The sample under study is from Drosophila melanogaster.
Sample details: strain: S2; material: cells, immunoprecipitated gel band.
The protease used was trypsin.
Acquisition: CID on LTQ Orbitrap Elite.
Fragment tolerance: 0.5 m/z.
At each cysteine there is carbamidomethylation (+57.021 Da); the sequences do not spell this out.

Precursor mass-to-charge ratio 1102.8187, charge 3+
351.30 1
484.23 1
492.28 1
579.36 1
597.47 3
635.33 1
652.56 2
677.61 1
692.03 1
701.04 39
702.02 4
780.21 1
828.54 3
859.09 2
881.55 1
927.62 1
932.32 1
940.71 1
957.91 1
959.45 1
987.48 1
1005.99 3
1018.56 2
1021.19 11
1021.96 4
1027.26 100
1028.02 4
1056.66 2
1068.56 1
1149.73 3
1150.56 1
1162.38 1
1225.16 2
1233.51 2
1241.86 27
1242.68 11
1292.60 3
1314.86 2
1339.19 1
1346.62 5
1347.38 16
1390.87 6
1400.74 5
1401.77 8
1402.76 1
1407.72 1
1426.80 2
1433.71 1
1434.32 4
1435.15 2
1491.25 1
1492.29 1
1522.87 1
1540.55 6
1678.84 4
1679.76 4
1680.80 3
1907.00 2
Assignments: 652.56 (y12^2) | 701.04 (y13^2) | 1021.19 (y29-18^3 or y29-17^3) | 1027.26 (y29^3) | 1149.73 (y21^2) | 1241.86 (y23^2) | 1346.62 (y25^2) | 1400.74 (y13)
Proposed sequence: EVPDSSPIPSVM[Oxidation]GDYNSDPPCSSSNPANNKK
Match probability: 0.90
Other possibilities: n/a
Calculated mass: 3305.4453 Da
Bond coverage: 6 of 30
Measured neutral mass: 3305.434 Da
Stretches of unproven order: E1-V2, P3-S6, P7-I8, P9-S10, V11-D18, P20-K31